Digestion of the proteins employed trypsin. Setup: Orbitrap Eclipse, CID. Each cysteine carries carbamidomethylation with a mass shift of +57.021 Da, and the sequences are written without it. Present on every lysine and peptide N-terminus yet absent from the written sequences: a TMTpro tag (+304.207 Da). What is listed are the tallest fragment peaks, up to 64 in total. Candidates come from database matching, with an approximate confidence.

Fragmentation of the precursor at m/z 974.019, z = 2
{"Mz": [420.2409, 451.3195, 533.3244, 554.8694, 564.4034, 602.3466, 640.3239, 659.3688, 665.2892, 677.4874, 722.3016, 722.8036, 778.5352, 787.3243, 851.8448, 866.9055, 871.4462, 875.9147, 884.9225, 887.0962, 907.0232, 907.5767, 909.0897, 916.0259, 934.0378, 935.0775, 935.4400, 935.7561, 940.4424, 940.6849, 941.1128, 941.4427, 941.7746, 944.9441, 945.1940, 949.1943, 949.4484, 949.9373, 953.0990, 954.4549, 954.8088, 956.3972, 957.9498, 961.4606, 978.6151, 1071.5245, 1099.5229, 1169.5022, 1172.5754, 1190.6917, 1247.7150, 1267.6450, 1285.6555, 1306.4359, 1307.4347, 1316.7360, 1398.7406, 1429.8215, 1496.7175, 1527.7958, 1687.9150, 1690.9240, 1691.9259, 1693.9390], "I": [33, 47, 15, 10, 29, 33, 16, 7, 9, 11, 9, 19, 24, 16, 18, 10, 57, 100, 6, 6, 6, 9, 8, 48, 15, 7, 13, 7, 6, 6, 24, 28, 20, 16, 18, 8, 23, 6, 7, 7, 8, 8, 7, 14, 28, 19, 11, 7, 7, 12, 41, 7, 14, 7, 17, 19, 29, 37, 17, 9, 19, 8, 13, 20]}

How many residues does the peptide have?
12 residues.

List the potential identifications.
DLS[Phospho]GPDAETLLK, 99%

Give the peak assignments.
451.3195 [y1]; 564.4034 [y2]; 677.4874 [y3]; 778.5352 [y4]; 907.5767 [y5]; 978.6151 [y6]; 1190.6917 [y8]; 1247.7150 [y9]; 1527.7958 [y11]; 420.2409 [b1]; 533.3244 [b2]; 1169.5022 [b8]; 1496.7175 [b11]; 1316.7360 [y10-98]; 1429.8215 [y11-98]; 602.3466 [b3-98]; 659.3688 [b4-98]; 871.4462 [b6-98]; 1071.5245 [b8-98]; 1172.5754 [b9-98]; 1285.6555 [b10-98]; 1398.7406 [b11-98]

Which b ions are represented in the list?
b1, b2, b8 and b11.